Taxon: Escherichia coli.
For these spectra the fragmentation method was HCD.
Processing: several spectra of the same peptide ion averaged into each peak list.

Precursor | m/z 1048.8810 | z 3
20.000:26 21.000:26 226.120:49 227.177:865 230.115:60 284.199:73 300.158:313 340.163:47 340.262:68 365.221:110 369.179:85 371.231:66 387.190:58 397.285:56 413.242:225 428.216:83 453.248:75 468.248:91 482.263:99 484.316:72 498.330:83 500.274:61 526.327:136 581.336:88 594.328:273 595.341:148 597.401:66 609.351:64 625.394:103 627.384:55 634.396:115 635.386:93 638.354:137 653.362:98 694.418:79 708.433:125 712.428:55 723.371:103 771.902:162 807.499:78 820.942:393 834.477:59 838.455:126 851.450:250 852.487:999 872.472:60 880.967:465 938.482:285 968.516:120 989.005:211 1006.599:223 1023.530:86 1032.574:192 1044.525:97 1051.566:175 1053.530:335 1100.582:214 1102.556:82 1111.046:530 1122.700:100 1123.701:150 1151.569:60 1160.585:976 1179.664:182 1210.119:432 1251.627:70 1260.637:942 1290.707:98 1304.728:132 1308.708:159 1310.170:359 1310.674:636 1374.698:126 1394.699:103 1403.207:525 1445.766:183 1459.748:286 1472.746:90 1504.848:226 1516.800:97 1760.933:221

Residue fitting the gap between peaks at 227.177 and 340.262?
Taking the difference yields 113.085, in agreement with leucine or isoleucine (L/I), residue mass 113.084.

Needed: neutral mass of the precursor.
Mass (neutral) 3143.621 Da, computed as (m/z − 1.00728) × 3.

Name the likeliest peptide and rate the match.
ILIGEVTVVDESEPFAHEKLSPTLAMYR (99%)

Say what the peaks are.
y7 = 851.450, y8 = 938.482, y9 = 1051.566, y10 = 1179.664, y11 = 1308.708, y12 = 1445.766, y13 = 1516.800, y15 = 1760.933, y15^2 = 880.967, y17^2 = 989.005, y18^2 = 1053.530, y19^2 = 1111.046, y20^2 = 1160.585, y21^2 = 1210.119, y22^2 = 1260.637, y23^2 = 1310.170, y24^2 = 1374.698, y25^2 = 1403.207, y26^2 = 1459.748, b2 = 227.177, b3 = 340.262, b4 = 397.285, b5 = 526.327, b6 = 625.394, y10-H2O^2 = 581.336, y11-H2O = 1290.707, y18-H2O^2 = 1044.525, y20-H2O^2 = 1151.569, y22-H2O^2 = 1251.627, y25-NH3^2 = 1394.699, b7-H2O = 708.433, b8-H2O = 807.499, a5 = 498.330, a6 = 597.401, int LIG = 284.199, int IGE = 300.158, int EKL = 371.231, int GEVT = 387.190, int LIGE = 413.242, y23^2 iso1 = 1310.674

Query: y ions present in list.
y7, y8, y9, y10, y11, y12, y13, y15, y17, y18, y19, y20, y21, y22, y23, y24, y25 and y26.

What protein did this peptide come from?
Bifunctional aldehyde-alcohol dehydrogenase AdhE (adhE, P0A9Q7), residues 318 to 345.